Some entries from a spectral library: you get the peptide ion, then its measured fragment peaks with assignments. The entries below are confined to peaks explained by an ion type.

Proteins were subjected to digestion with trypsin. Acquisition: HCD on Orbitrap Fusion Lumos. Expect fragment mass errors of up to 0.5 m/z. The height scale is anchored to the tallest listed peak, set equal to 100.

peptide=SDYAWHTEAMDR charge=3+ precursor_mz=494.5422
BEGIN PEAKS
157.11,43 "y1-18"
159.07,57 "immonium W"
175.11,84 "y1"
203.17,31 "b2"
272.18,32 "y2-18"
430.40,84 "y7^2"
474.31,92 "y4-18"
492.32,23 "y4"
523.42,60 "y8^2"
558.89,67 "y9^2"
621.31,30 "y5"
640.51,82 "y10^2"
697.99,20 "y11^2"
722.35,100 "y6"
723.37,35 "y6 M+1"
859.40,65 "y7"
860.44,46 "y7 M+1"
END PEAKS
Confidence: 99%

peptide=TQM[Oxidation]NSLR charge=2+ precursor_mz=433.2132
BEGIN PEAKS
175.11,15 "y1"
230.13,35 "b2"
288.20,11 "y2"
375.03,68 "y3"
376.01,12 "y3 M+1"
424.21,21 "parent-18^2"
489.34,59 "y4"
490.27,15 "y4 M+1"
636.37,100 "y5"
637.37,32 "y5 M+1"
764.32,9 "y6"
END PEAKS
Confidence: 99%

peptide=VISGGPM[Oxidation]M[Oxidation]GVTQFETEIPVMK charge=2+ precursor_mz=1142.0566
BEGIN PEAKS
185.22,5 "a2"
213.19,5 "b2"
278.20,18 "y2"
474.34,100 "y4"
475.34,25 "y4 M+1"
587.45,14 "y5"
716.52,6 "y6"
817.52,11 "y7"
818.47,6 "y7 M+1"
834.51,8 "a9"
935.70,19 "y16^2"
946.55,8 "y8"
947.59,5 "y8 M+1"
961.52,7 "b10"
1036.25,5 "y19^2"
1093.62,11 "y9"
1094.60,5 "y9 M+1"
1221.62,7 "y10"
1222.62,6 "y10 M+1"
1322.73,23 "y11"
1323.74,19 "y11 M+1"
1421.76,5 "y12"
1422.77,5 "y12 M+1"
1478.79,12 "y13"
1479.81,9 "y13 M+1"
END PEAKS
Confidence: 99%

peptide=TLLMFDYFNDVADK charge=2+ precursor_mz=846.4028
BEGIN PEAKS
187.16,82 "a2"
215.13,100 "b2"
245.13,14 "y2-17"
262.13,17 "y2"
328.17,58 "b3"
333.18,16 "y3"
432.25,23 "y4"
547.24,19 "y5"
661.30,29 "y6"
662.34,10 "y6 M+1"
683.04,9 "y11^2"
808.43,36 "y7"
971.49,43 "y8"
972.51,21 "y8 M+1"
1086.55,45 "y9"
1087.39,29 "y9 M+1"
1233.58,95 "y10"
1234.53,48 "y10 M+1"
1364.65,51 "y11"
1365.65,31 "y11 M+1"
1477.79,22 "y12"
1478.68,11 "y12 M+1"
END PEAKS
Confidence: 99%

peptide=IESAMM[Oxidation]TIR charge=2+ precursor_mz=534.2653
BEGIN PEAKS
175.12,8 "y1"
215.18,50 "a2"
243.16,31 "b2"
288.20,5 "y2"
312.16,3 "b3-18"
330.21,4 "b3"
383.19,3 "b4-18"
389.29,8 "y3"
401.21,3 "b4"
525.57,10 "parent-18^2"
536.31,12 "y4"
537.30,4 "y4 M+1"
667.36,19 "y5"
668.37,8 "y5 M+1"
738.42,13 "y6"
739.46,5 "y6 M+1"
807.41,4 "y7-18"
825.48,100 "y7"
826.45,49 "y7 M+1"
893.42,4 "b8"
936.44,12 "y8-18"
954.47,36 "y8"
955.46,22 "y8 M+1"
END PEAKS
Confidence: 90%
Not ruled out: IESAM[Oxidation]MTIR (confidence 5%)

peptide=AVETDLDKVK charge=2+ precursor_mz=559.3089
BEGIN PEAKS
171.07,42 "b2"
229.16,5 "y2-17"
246.20,5 "y2"
300.20,12 "b3"
356.27,3 "y3-18"
357.31,4 "y3-17"
374.33,12 "y3"
401.25,3 "b4"
465.44,45 "y8-18^2"
474.46,20 "y8^2"
489.35,12 "y4"
515.02,9 "y9-18^2"
524.02,20 "y9^2"
550.21,22 "parent-18^2"
602.46,15 "y5"
700.50,7 "y6-17"
717.48,23 "y6"
718.41,8 "y6 M+1"
800.47,3 "y7-18"
801.46,15 "y7-17"
802.45,5 "y7-17 M+1"
818.56,54 "y7"
819.52,26 "y7 M+1"
929.56,24 "y8-18"
947.55,100 "y8"
948.55,53 "y8 M+1"
971.53,6 "b9"
972.59,3 "b9 M+1"
END PEAKS
Confidence: 99%